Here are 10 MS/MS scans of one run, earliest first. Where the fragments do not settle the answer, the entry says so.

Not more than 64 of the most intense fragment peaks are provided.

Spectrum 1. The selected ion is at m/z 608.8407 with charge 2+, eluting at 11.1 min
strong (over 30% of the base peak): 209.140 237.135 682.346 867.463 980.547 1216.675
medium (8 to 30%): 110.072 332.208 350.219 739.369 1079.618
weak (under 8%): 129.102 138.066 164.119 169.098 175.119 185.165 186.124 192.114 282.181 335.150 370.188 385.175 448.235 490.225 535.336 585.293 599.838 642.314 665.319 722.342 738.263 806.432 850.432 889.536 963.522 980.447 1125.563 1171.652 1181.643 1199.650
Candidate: HVIK[+57.0215]PHIC[+57.0215]R [uncertain, 50%]; HVIKPH[+57.0215]IC[+57.0215]R [outside chance, 20%]; something else [outside chance, 30%]
Peak annotations (top candidate): 175.119 = y(1)+, 335.150 = y(2)+, 448.235 = y(3)+, 585.293 = y(4)+, 682.346 = y(5)+, 867.463 = y(6)+, 980.547 = y(7)+, 1079.618 = y(8)+, 237.135 = b(2)+, 350.219 = b(3)+, 535.336 = b(4)+, 665.319 = y(5)-NH3+, 850.432 = y(6)-NH3+, 963.522 = y(7)-NH3+, 332.208 = b(3)-H2O+, 209.140 = a(2)+, 599.838 = parent-H2O++, 1216.675 = parent+, 110.072 = imm(H)

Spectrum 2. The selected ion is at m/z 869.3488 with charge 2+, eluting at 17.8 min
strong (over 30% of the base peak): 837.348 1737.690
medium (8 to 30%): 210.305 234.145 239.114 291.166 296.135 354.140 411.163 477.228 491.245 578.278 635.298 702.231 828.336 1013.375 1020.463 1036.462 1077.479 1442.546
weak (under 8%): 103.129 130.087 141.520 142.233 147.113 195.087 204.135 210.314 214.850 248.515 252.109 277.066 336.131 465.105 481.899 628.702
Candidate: TH[+57.0215]DMC[+57.0215]PDVM[+15.9949]SAGESK [outside chance, 35%]; [+57.0215]-THDMC[+57.0215]PDVM[+15.9949]SAGESK [outside chance, 30%]; THDM[+57.0215]C[+57.0215]PDVM[+15.9949]SAGESK [outside chance, 5%]; something else [outside chance, 30%]
Peak annotations (top candidate): 147.113 = y(1)+, 234.145 = y(2)+, 491.245 = y(5)+, 578.278 = y(6)+, 1036.462 = y(10)+, 1442.546 = y(13)+, 296.135 = b(2)+, 411.163 = b(3)+, 702.231 = b(5)+, 1013.375 = b(8)+, 130.087 = y(1)-NH3+, 837.348 = parent-CH4SO++, 1737.690 = parent+

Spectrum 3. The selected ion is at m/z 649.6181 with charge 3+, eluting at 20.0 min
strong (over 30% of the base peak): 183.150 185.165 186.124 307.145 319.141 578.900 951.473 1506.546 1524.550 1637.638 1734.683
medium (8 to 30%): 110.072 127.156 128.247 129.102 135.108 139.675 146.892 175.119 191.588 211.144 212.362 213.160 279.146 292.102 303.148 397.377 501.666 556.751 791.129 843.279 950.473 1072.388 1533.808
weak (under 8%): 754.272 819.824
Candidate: IVPIEEH[+57.0215]TQC[+57.0215]TC[+57.0215]DC[+57.0215]K [outside chance, 20%]; IVPIEE[+57.0215]HTQC[+57.0215]TC[+57.0215]DC[+57.0215]K [outside chance, 10%]; IVPIE[+57.0215]EHTQC[+57.0215]TC[+57.0215]DC[+57.0215]K [outside chance, 10%]; something else [uncertain, 60%]
Peak annotations (top candidate): 307.145 = y(2)+, 843.279 = y(6)+, 1072.388 = y(8)+, 1524.550 = y(11)+, 1637.638 = y(12)+, 1734.683 = y(13)+, 578.900 = y(13)+++, 213.160 = b(2)+, 129.102 = y(1)-H2O+, 1506.546 = y(11)-H2O+, 754.272 = y(11)-NH3++, 185.165 = a(2)+, 183.150 = PI-CO internal, 211.144 = PI internal, 110.072 = imm(H)

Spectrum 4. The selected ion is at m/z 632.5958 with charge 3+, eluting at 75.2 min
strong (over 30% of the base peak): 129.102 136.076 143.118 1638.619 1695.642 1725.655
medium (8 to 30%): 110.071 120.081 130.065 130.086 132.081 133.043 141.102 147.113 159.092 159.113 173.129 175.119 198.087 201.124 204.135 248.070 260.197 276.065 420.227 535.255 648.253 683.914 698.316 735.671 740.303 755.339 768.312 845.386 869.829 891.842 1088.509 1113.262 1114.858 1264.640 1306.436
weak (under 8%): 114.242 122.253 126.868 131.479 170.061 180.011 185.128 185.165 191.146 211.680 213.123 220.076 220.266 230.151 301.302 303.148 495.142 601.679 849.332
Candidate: LSC[+57.0215]DC[+57.0215]D[+57.0215]DKFYDC[+57.0215]LK [outside chance, 35%]; LSC[+57.0215]D[+57.0215]C[+57.0215]DDKFYDC[+57.0215]LK [outside chance, 30%]; something else [outside chance, 35%]
Peak annotations (top candidate): 147.113 = y(1)+, 260.197 = y(2)+, 420.227 = y(3)+, 535.255 = y(4)+, 698.316 = y(5)+, 845.386 = y(6)+, 1088.509 = y(8)+, 768.312 = y(11)++, 1695.642 = y(12)+, 891.842 = y(13)++, 201.124 = b(2)+, 129.102 = y(1)-H2O+, 130.086 = y(1)-NH3+, 173.129 = a(2)+, 120.081 = imm(F), 133.043 = imm(C(cam)), 136.076 = imm(Y)

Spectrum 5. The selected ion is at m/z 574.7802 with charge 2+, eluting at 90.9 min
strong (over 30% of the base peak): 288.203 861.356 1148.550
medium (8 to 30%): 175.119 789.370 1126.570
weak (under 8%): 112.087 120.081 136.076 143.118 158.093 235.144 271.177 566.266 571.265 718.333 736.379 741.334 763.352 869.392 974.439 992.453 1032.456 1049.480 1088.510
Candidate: VYQWFDLR and a sodium ion in place of a proton (+21.982 Da), position not fixed by the fragments [uncertain, 40%]; something else [uncertain, 60%]
Peak annotations: 175.119 = y(1)+, 288.203 = y(2)+, 1049.480 = y(7)+, 861.356 = b(6)+, 974.439 = b(7)+, 158.093 = y(1)-NH3+, 271.177 = y(2)-NH3+, 741.334 = y(5)-NH3+, 869.392 = y(6)-NH3+, 1032.456 = y(7)-NH3+, 235.144 = a(2)+, 566.266 = parent-NH3++, 1148.550 = parent+, 112.087 = imm(R-NH3), 120.081 = imm(F), 136.076 = imm(Y)

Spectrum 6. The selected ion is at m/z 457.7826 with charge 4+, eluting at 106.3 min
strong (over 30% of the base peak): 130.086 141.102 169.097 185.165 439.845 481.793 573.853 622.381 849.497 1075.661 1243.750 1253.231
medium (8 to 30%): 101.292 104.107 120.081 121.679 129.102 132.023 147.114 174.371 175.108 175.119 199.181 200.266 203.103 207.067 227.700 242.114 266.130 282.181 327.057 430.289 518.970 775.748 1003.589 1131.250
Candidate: VLTTGLPALISW[+31.9898]IKRK [outside chance, 35%]; something else [favoured, 65%]
Peak annotations: 147.114 = y(1)+, 849.497 = y(6)+, 481.793 = y(7)++, 1075.661 = y(8)+, 573.853 = y(9)++, 1243.750 = y(10)+, 622.381 = y(10)++, 129.102 = y(1)-H2O+, 130.086 = y(1)-NH3+, 185.165 = a(2)+, 141.102 = PA-CO internal, 169.097 = PA internal, 175.108 = TT-CO internal, 203.103 = TT internal, 282.181 = LPA internal

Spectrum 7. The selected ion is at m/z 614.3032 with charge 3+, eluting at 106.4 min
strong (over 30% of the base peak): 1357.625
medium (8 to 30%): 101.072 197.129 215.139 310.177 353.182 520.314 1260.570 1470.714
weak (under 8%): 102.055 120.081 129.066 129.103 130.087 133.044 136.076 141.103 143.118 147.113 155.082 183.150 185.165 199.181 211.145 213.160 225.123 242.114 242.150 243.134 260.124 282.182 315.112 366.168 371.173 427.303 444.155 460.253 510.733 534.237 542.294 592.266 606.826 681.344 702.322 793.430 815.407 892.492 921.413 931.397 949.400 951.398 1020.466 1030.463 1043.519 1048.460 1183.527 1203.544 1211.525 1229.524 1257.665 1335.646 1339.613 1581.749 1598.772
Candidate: ELQLPGC[+57.0215]EVLC[+57.0215]PLYK plus a sodium ion in place of a proton (+21.982 Da), site not determined [probable, 90%]
Peak annotations: 147.113 = y(1)+, 310.177 = y(2)+, 520.314 = y(4)+, 793.430 = y(6)+, 892.492 = y(7)+, 1043.519 = y(8)+, 1203.544 = y(9)+, 1260.570 = y(10)+, 1357.625 = y(11)+, 1470.714 = y(12)+, 1598.772 = y(13)+, 243.134 = b(2)+, 949.400 = b(8)+, 1048.460 = b(9)+, 129.103 = y(1)-H2O+, 130.087 = y(1)-NH3+, 1339.613 = y(11)-H2O+, 1581.749 = y(13)-NH3+, 225.123 = b(2)-H2O+, 353.182 = b(3)-H2O+, 931.397 = b(8)-H2O+, 1030.463 = b(9)-H2O+, 102.055 = a(1)+, 215.139 = a(2)+, 921.413 = a(8)+, 155.082 = PG internal, 183.150 = LP-CO internal, 185.165 = VL-CO internal, 211.145 = LP internal, 213.160 = VL internal, 242.150 = LQ internal, 315.112 = PGC[+57.0215] internal, 371.173 = LC[+57.0215]P internal, 534.237 = C[+57.0215]PLY internal, 101.072 = imm(Q), 133.044 = imm(C(cam)), 136.076 = imm(Y)

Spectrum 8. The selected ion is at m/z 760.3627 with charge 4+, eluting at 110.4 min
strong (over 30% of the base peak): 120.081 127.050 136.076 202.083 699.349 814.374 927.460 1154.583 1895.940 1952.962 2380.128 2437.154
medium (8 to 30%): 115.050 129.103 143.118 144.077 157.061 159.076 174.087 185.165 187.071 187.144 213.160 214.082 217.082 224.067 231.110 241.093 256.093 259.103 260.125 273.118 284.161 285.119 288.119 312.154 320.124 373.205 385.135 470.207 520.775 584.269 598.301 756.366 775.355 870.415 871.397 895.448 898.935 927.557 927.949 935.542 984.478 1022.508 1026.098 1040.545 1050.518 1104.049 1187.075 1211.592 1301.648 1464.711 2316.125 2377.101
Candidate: NSADTISSYFVGK[+57.0215]M[+15.9949]YFNLIDTKC[+57.0215]YK [uncertain, 60%]; something else [uncertain, 40%]
Peak annotations: 470.207 = y(3)+, 598.301 = y(4)+, 699.349 = y(5)+, 814.374 = y(6)+, 927.460 = y(7)+, 1040.545 = y(8)+, 520.775 = y(8)++, 1154.583 = y(9)+, 1301.648 = y(10)+, 1464.711 = y(11)+, 898.935 = y(13)++, 1952.962 = y(15)+, 1050.518 = y(16)++, 2437.154 = y(19)+, 202.083 = b(2)+, 273.118 = b(3)+, 129.103 = y(1)-H2O+, 256.093 = b(3)-NH3+, 584.269 = b(6)-H2O+, 174.087 = a(2)+, 159.076 = SA internal, 187.071 = AD internal, 217.082 = DT internal, 288.119 = ADT internal, 120.081 = imm(F), 136.076 = imm(Y)

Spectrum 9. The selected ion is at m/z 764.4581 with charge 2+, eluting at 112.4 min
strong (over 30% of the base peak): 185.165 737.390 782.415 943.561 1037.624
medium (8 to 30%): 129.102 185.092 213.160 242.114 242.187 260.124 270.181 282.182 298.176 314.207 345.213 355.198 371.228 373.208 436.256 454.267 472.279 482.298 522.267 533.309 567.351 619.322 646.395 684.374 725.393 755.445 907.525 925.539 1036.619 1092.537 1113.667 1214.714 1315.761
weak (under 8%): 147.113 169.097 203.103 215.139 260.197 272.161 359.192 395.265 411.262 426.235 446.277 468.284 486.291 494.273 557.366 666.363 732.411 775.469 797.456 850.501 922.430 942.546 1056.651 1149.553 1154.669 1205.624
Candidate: VLTTGLP[+15.9949]ALISWIK [outside chance, 30%]; something else [favoured, 70%]
Peak annotations: 147.113 = y(1)+, 260.197 = y(2)+, 446.277 = y(3)+, 533.309 = y(4)+, 646.395 = y(5)+, 943.561 = y(8)+, 1056.651 = y(9)+, 1113.667 = y(10)+, 1214.714 = y(11)+, 1315.761 = y(12)+, 213.160 = b(2)+, 314.207 = b(3)+, 472.279 = b(5)+, 129.102 = y(1)-H2O+, 242.187 = y(2)-H2O+, 454.267 = b(5)-H2O+, 567.351 = b(6)-H2O+, 185.165 = a(2)+, 185.092 = P[+15.9949]A internal, 203.103 = TT internal, 215.139 = LT internal, 242.114 = TTG-H2O internal, 260.124 = TTG internal, 272.161 = TGL internal, 298.176 = LP[+15.9949]A internal, 355.198 = GLP[+15.9949]A internal, 373.208 = LTTG internal, 411.262 = LP[+15.9949]AL internal, 684.374 = P[+15.9949]ALISW internal

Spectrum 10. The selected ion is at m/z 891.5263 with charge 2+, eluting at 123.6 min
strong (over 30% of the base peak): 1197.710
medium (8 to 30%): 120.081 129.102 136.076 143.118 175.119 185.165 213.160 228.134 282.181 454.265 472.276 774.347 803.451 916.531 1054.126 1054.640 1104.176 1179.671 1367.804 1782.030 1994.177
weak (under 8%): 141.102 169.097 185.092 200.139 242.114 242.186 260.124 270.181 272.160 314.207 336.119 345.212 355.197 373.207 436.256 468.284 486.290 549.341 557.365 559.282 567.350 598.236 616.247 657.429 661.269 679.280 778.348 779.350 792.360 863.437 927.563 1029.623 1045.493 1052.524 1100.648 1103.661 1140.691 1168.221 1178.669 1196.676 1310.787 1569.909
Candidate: VLTTGLPALISWIK[+114.0317]R [probable, 90%]
Share of listed intensity explained: 51%
Peak annotations: 175.119 = y(1)+, 803.451 = y(5)+, 916.531 = y(6)+, 1029.623 = y(7)+, 1100.648 = y(8)+, 1197.710 = y(9)+, 1310.787 = y(10)+, 1367.804 = y(11)+, 1569.909 = y(13)+, 213.160 = b(2)+, 314.207 = b(3)+, 472.276 = b(5)+, 1179.671 = y(9)-H2O+, 454.265 = b(5)-H2O+, 567.350 = b(6)-H2O+, 185.165 = a(2)+, 141.102 = PA-CO internal, 169.097 = PA internal, 242.114 = TTG-H2O internal, 260.124 = TTG internal, 272.160 = TGL internal, 282.181 = LPA internal, 373.207 = LTTG internal

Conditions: Organism: Apis mellifera. The protease used was trypsin. Instrument = Q Exactive HF-X.